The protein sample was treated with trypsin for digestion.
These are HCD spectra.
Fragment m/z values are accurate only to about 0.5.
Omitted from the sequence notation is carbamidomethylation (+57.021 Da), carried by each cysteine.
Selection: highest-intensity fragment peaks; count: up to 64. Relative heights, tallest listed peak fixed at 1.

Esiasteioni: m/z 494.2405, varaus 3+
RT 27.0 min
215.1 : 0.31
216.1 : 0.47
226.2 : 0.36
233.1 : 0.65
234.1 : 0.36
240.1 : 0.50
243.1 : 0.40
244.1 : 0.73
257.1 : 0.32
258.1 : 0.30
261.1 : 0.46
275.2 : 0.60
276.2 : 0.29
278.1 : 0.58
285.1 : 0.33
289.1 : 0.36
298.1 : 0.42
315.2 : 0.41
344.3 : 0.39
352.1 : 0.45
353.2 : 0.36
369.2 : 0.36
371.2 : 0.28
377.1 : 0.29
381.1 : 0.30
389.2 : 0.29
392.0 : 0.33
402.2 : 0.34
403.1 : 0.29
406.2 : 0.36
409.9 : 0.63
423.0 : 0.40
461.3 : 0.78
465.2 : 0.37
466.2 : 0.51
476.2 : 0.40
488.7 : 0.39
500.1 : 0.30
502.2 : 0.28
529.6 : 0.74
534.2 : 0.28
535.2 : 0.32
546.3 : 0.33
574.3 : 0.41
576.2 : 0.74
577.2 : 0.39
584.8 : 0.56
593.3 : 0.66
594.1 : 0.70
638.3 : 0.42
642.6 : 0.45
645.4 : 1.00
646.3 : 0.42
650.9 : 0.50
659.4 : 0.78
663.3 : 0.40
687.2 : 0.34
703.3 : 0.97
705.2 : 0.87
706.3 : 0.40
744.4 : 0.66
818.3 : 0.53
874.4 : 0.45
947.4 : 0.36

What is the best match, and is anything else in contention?
  YNQQELEDWKK 99%

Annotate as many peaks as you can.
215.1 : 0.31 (?)
216.1 : 0.47 (?)
226.2 : 0.36 (?)
233.1 : 0.65 (?)
234.1 : 0.36 (?)
240.1 : 0.50 (?)
243.1 : 0.40 (?)
244.1 : 0.73 (?)
257.1 : 0.32 (?)
258.1 : 0.30 (?)
261.1 : 0.46 (?)
275.2 : 0.60 (y2+)
276.2 : 0.29 (?)
278.1 : 0.58 (b2+)
285.1 : 0.33 (?)
289.1 : 0.36 (?)
298.1 : 0.42 (?)
315.2 : 0.41 (?)
344.3 : 0.39 (?)
352.1 : 0.45 (?)
353.2 : 0.36 (?)
369.2 : 0.36 (?)
371.2 : 0.28 (?)
377.1 : 0.29 (?)
381.1 : 0.30 (?)
389.2 : 0.29 (b3-NH3+ or b6++)
392.0 : 0.33 (?)
402.2 : 0.34 (?)
403.1 : 0.29 (?)
406.2 : 0.36 (b3+)
409.9 : 0.63 (y6++)
423.0 : 0.40 (?)
461.3 : 0.78 (y3+)
465.2 : 0.37 (?)
466.2 : 0.51 (?)
476.2 : 0.40 (?)
488.7 : 0.39 (?)
500.1 : 0.30 (?)
502.2 : 0.28 (b8-H2O++ or b8-NH3++)
529.6 : 0.74 (?)
534.2 : 0.28 (b4+)
535.2 : 0.32 (?)
546.3 : 0.33 (?)
574.3 : 0.41 (?)
576.2 : 0.74 (y4+)
577.2 : 0.39 (?)
584.8 : 0.56 (?)
593.3 : 0.66 (?)
594.1 : 0.70 (?)
638.3 : 0.42 (?)
642.6 : 0.45 (?)
645.4 : 1.00 (?)
646.3 : 0.42 (?)
650.9 : 0.50 (?)
659.4 : 0.78 (y10++)
663.3 : 0.40 (b5+)
687.2 : 0.34 (?)
703.3 : 0.97 (?)
705.2 : 0.87 (y5+)
706.3 : 0.40 (y5+ isotope)
744.4 : 0.66 (?)
818.3 : 0.53 (y6+)
874.4 : 0.45 (?)
947.4 : 0.36 (y7+)

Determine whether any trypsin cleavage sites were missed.
Yes, 1; the enzyme did not cut after K10.

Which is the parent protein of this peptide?
UPF0759 protein YunF (yunF, O32135), residues 222 to 232.

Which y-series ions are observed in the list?
y2, y3, y4, y5, y6, y7 and y10.

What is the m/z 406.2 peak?
Assignment for m/z 406.2: b3+, i.e. the first 3 residues (YNQ), charge 1+.